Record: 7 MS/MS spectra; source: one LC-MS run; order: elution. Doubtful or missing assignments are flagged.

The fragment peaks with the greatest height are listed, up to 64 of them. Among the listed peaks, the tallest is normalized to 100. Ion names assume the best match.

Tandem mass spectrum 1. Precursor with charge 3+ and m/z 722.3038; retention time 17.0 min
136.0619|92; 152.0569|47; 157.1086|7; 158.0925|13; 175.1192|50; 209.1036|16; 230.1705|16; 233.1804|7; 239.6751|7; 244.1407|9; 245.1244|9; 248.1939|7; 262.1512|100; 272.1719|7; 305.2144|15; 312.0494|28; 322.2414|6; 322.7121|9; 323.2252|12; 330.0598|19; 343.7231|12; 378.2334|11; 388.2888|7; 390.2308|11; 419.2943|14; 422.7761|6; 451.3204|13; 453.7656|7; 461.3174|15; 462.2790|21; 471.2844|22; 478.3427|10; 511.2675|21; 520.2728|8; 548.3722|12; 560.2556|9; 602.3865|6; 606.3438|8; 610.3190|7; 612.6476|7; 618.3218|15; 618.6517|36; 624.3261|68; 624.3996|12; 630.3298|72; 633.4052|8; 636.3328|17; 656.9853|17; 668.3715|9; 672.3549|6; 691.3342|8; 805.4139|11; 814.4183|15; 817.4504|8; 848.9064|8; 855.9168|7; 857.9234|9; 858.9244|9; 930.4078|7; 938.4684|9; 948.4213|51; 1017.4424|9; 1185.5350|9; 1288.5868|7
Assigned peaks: -
Proposed peptide: no peptide assigned

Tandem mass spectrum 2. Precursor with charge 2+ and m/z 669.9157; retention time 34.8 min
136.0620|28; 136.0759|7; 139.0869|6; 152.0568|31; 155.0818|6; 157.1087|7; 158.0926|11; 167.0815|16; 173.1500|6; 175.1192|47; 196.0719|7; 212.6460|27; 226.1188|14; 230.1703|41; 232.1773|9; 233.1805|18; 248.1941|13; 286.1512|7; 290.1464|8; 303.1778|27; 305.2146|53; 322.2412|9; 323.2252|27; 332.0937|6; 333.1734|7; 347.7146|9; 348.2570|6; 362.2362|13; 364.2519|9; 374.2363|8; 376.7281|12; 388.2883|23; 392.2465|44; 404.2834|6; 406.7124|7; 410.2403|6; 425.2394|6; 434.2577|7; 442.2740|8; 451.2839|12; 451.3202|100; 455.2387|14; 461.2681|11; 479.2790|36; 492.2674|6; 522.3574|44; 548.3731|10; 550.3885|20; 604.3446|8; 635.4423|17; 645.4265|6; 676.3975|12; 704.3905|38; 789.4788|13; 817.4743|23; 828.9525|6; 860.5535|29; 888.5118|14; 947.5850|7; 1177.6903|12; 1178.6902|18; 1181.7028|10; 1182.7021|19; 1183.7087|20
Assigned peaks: 451.32 y1 +K(tmtpro) | 522.36 y2 +A | 635.44 y3 +L | 860.55 y5 +PQ | 947.59 y6 +S | 392.25 b1 +(tmtpro)-S | 479.28 b2 +S | 704.39 b4 +PQ | 817.47 b5 +L | 888.51 b6 +A | 461.27 b2-H2O | 364.25 a1 | 451.28 a2 | 676.40 a4 | 789.48 a5 | 410.24 int(PQLA) | 305.21 tag ion
Proposed peptide: (tmtpro)-SSPQLAK(tmtpro) (70%)

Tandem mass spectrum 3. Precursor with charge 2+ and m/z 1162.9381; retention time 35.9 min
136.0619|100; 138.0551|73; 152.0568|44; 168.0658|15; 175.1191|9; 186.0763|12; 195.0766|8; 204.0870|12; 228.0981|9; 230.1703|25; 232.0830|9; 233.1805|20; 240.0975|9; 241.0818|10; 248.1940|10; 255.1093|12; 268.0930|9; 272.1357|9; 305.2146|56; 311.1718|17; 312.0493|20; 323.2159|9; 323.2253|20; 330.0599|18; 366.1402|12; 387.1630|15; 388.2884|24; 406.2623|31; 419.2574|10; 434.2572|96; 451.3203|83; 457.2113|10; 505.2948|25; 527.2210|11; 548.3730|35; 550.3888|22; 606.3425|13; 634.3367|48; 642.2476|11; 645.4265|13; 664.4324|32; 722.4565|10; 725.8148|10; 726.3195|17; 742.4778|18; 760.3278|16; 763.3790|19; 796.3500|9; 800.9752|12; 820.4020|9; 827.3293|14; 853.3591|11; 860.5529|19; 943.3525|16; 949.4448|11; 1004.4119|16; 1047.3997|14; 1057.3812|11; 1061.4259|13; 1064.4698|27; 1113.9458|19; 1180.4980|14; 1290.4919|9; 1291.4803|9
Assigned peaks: -
Proposed peptide: no peptide assigned

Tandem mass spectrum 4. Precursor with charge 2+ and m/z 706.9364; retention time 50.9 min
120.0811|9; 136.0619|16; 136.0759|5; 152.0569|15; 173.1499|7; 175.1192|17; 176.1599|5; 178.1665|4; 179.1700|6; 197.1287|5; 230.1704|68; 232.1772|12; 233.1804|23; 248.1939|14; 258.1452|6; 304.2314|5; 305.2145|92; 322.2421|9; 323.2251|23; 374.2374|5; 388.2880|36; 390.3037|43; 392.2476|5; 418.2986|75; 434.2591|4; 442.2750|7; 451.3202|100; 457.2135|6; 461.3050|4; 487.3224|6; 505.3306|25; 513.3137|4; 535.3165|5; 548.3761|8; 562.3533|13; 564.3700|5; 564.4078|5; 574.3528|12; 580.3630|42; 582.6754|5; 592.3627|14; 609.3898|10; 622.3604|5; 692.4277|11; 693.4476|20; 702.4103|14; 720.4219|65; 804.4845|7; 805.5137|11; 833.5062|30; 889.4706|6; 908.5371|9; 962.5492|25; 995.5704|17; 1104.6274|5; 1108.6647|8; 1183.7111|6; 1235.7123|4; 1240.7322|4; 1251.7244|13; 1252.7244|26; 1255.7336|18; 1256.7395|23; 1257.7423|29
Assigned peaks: 451.32 y1 +K(tmtpro) | 564.41 y2 +I | 693.45 y3 +E | 908.54 y5 +SQ | 995.57 y6 +S | 418.30 b1 +(tmtpro)-L | 505.33 b2 +S | 592.36 b3 +S | 720.42 b4 +Q | 962.55 b6 +EI | 804.48 y4-NH3 | 487.32 b2-H2O | 574.35 b3-H2O | 702.41 b4-H2O | 390.30 a1 | 564.37 a3 | 692.43 a4 | 305.21 tag ion
Proposed peptide: (tmtpro)-LSSQEIK(tmtpro) (45%); alternatively (tmtpro)-SITNLEK(tmtpro) (25%); alternatively (tmtpro)-SINTLEK(tmtpro) (15%)

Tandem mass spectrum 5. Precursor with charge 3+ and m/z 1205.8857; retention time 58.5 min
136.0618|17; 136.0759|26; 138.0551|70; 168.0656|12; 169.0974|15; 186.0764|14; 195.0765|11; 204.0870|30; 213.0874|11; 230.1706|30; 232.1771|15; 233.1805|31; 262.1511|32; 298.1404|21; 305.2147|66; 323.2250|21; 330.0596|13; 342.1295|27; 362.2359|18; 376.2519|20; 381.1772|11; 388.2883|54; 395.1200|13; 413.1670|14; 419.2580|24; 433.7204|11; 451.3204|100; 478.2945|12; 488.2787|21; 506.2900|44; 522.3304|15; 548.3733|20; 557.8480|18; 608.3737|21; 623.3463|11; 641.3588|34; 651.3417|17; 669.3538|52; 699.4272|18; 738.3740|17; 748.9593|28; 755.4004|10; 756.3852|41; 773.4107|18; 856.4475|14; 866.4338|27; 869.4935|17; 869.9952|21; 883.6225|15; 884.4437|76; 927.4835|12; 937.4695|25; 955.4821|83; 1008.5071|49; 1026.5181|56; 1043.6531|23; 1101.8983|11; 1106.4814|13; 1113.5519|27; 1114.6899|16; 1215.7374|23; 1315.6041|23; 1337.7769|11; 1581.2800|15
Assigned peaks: -
Proposed peptide: unidentified

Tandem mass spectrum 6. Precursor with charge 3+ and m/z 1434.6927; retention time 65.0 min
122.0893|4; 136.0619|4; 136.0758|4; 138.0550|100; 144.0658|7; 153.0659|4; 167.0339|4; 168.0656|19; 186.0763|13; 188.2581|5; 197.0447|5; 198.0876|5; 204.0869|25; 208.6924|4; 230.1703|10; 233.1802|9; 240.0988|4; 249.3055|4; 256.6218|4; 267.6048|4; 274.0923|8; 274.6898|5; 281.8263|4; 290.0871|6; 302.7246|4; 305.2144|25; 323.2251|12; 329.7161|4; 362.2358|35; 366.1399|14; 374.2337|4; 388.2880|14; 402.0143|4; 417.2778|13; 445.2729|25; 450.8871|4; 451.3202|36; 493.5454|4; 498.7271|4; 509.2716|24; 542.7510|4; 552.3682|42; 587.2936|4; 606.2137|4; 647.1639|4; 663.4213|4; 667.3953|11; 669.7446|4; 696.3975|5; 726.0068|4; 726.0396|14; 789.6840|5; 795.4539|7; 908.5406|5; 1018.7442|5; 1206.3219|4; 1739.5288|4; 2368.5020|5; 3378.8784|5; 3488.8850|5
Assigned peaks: -
Proposed peptide: unassigned

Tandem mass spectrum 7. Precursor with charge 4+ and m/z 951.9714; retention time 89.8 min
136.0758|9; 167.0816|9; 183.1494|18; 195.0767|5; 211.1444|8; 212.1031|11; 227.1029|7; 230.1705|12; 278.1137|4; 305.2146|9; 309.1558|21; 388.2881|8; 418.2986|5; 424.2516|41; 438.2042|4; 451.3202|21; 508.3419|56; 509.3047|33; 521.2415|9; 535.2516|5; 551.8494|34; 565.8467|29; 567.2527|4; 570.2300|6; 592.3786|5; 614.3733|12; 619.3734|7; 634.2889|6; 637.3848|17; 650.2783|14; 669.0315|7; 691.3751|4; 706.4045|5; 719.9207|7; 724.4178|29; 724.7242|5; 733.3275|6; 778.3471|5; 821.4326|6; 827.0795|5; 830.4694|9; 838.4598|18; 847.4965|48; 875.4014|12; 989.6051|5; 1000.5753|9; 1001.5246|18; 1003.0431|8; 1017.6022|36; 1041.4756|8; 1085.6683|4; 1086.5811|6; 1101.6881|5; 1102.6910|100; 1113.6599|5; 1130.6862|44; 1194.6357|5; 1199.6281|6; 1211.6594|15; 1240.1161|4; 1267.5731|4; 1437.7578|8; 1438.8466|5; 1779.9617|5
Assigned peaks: -
Proposed peptide: unassigned

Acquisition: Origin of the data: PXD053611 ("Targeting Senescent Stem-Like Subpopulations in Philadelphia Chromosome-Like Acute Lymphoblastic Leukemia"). The analysed material came from Mus musculus. Digestion of the proteins employed trypsin. The instrument was Q Exactive HF, and the fragmentation method was HCD.